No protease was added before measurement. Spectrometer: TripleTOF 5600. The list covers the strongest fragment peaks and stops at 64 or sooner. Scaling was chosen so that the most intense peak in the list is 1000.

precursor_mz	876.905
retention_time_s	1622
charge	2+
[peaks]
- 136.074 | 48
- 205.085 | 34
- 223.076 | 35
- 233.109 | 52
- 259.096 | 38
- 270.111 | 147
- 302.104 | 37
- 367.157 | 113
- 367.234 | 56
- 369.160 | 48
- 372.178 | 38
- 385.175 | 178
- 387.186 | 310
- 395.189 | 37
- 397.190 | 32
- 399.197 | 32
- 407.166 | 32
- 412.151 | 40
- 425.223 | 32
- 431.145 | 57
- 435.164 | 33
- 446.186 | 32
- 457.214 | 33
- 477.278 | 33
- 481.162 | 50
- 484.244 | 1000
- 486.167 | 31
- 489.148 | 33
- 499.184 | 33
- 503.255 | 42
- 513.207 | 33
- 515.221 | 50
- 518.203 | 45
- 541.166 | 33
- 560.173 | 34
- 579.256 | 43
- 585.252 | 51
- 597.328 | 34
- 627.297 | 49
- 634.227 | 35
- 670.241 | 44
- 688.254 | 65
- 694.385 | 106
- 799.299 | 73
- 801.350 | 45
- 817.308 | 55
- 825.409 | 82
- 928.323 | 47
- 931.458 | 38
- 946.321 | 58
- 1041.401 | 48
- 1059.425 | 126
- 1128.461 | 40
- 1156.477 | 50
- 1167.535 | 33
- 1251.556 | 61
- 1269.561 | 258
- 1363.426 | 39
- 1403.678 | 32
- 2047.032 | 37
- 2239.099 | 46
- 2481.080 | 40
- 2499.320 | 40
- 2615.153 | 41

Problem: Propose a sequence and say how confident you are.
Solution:
1. EEGEAGDEELPLPPGDV, probability 0.99

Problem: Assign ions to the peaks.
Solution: 259.096 is b(2), 270.111 is internal PGD, 302.104 is internal GDE, 372.178 is internal EEL, 387.186 is y(4), 431.145 is internal GDEE, 484.244 is y(5), 597.328 is y(6), 670.241 is b(7)-H2O, 688.254 is b(7), 694.385 is y(7), 799.299 is b(8)-H2O, 817.308 is b(8), 928.323 is b(9)-H2O, 946.321 is b(9), 1041.401 is b(10)-H2O, 1059.425 is b(10), 1156.477 is b(11), 1251.556 is b(12)-H2O, 1269.561 is b(12)

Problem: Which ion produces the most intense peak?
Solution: The annotation at m/z 484.244 is y(5), which stands for the last 5 residues (PPGDV), charge 1+.

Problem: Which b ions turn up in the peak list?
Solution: b2, b7, b8, b9, b10, b11 and b12.

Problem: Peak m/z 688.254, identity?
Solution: What appears at m/z 688.254 is b(7), namely the first 7 residues (EEGEAGD), charge 1+.

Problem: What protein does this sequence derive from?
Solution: Phosphatidylinositol 4-kinase type 2-beta (PI4K2B, Q8TCG2), residues 55 to 71.